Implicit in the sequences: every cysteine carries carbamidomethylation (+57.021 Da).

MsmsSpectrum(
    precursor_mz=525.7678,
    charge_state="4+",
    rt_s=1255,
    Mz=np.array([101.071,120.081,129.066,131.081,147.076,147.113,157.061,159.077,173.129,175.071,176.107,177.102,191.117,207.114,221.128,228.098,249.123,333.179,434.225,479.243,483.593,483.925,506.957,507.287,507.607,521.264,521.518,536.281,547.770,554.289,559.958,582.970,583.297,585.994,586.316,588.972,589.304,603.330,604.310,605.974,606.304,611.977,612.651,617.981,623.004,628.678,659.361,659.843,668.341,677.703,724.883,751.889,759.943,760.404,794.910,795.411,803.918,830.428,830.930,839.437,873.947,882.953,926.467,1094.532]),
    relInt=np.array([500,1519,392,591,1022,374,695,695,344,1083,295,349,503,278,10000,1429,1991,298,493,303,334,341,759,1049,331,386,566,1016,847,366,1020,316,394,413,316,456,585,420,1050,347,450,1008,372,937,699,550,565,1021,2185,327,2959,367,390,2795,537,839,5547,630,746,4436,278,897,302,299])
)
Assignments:
101.071	Imm-Q
120.081	Imm-F
131.081	SA-CO internal
147.076	SS-CO internal
147.113	y_1
157.061	SS-H2O internal
159.077	SA internal
175.071	SS internal
221.128	a_2
249.123	b_2
333.179	y_3
434.225	y_4
479.243	y_8++
483.593	y_12+++
483.925	y_12+++ iso1
521.264	prec-H2O++++
521.518	prec-H2O++++ iso1
536.281	y_14+++
547.770	y_9++
559.958	y_15+++
588.972	y_16+++
589.304	y_16+++ iso1
604.310	y_10++
617.981	y_17+++
668.341	y_11++
724.883	y_12++
751.889	y_13-NH3++
760.404	y_13++
794.910	y_14-H2O++
795.411	y_14-NH3++
803.918	y_14++
830.428	y_15-H2O++
830.930	y_15-NH3++
839.437	y_15++
873.947	y_16-H2O++
882.953	y_16++
926.467	y_17++
1094.532	y_9
Top hit: TFSSASALQIHERTHTGEK
Estimated probability: 0.99
Mods: none | Molecular formula: C89H142N28O31 | Precursor mass error: +1.2 ppm | Neutral mass: 2099.042 Da

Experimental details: Synthetic tryptic peptide pools, 1 h LC gradient, Orbitrap Fusion Lumos, DDA with HCD, ion trap CID, ETD fragmentation methods. Conditions of this sample: run type: standard; material: synthetic tryptic peptide pool. Fragmentation method: HCD. Material: synthetic peptides.